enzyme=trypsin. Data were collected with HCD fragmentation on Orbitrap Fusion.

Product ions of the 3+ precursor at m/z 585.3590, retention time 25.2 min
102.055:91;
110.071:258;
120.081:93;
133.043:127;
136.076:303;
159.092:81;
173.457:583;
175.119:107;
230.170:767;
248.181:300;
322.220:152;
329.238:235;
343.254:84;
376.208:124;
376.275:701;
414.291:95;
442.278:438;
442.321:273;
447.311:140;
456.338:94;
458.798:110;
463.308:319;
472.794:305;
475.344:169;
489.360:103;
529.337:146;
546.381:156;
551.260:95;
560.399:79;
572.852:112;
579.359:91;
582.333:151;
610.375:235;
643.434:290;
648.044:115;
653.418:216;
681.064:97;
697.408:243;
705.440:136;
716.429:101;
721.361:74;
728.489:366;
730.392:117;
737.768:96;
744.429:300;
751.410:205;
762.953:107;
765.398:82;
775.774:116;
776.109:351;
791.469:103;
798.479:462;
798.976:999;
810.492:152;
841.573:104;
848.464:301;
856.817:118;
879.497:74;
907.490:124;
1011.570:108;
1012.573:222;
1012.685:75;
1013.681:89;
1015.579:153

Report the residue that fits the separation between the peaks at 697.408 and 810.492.
For a gap of 113.084, the match is leucine or isoleucine (L/I), with residue mass 113.084.

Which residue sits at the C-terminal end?
Lysine, i.e. K.

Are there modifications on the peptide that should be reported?
Yes, it bears a TMT 6/10/11-plex tag on the N-terminus, a TMT 6/10/11-plex tag on K2 and a TMT 6/10/11-plex tag on K9.

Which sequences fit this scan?
1. [TMT6plex]-DK[TMT6plex]LELSFSK[TMT6plex]: 99%

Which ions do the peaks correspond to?
230.17 → tag ion
376.28 → y1
463.31 → y2
472.79 → b4++
697.41 → y4
610.38 → y3
810.49 → y5
529.34 → b5++
705.44 → y8++
572.85 → b6++
120.08 → Imm-F
102.06 → Imm-E
579.36 → prec-H2O+++

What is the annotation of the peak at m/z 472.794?
At m/z 472.794: b4++, corresponding to the first 4 residues (DKLE), charge 2+.

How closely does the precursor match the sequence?
The expected m/z is 585.3604, making the error -2.4 ppm.